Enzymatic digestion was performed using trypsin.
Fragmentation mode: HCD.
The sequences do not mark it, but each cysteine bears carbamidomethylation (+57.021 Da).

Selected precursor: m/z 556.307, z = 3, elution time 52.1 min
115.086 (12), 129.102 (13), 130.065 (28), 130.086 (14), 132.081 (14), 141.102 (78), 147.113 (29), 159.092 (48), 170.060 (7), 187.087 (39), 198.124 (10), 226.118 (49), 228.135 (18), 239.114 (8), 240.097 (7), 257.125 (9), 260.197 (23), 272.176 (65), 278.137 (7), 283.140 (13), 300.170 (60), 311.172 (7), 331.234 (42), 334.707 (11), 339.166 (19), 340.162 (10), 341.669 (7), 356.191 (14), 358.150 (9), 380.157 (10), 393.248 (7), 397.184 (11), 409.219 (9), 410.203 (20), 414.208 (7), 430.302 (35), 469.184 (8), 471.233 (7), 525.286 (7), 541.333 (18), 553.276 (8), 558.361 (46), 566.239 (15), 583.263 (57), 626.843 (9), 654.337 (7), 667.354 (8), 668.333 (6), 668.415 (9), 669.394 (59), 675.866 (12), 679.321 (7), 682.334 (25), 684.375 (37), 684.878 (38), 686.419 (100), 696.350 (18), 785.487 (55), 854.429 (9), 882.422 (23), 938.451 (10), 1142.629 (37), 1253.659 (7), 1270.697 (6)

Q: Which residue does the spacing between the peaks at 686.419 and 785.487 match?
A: The gap is 99.068, which matches valine (V), residue mass 99.068.

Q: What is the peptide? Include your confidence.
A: LWPQGGGWVQQVALK
Probability: 0.99

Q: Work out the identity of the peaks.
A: 129.102 y1-H2O+, 130.086 y1-NH3+, 147.113 y1+, 159.092 imm W, 198.124 int. PQ-CO, 226.118 int. PQ, 228.135 int. VQ, 257.125 int. QQ, 260.197 y2+, 272.176 a2+, 283.140 int. PQG, 300.170 b2+, 331.234 y3+, 340.162 int. PQGG, 356.191 int. VQQ, 358.150 int. GGGW, 393.248 y7++, 397.184 int. PQGGG, 430.302 y4+, 471.233 int. GWVQ, 525.286 b4+, 541.333 y5-NH3+, 558.361 y5+, 583.263 int. PQGGGW, 669.394 y6-NH3+, 675.866 y13-NH3++, 679.321 b7-NH3+, 684.375 y13++, 684.878 y13++ iso1, 686.419 y6+, 696.350 b7+, 785.487 y7+, 854.429 a8+, 882.422 b8+, 1142.629 y11+, 1253.659 y12-NH3+, 1270.697 y12+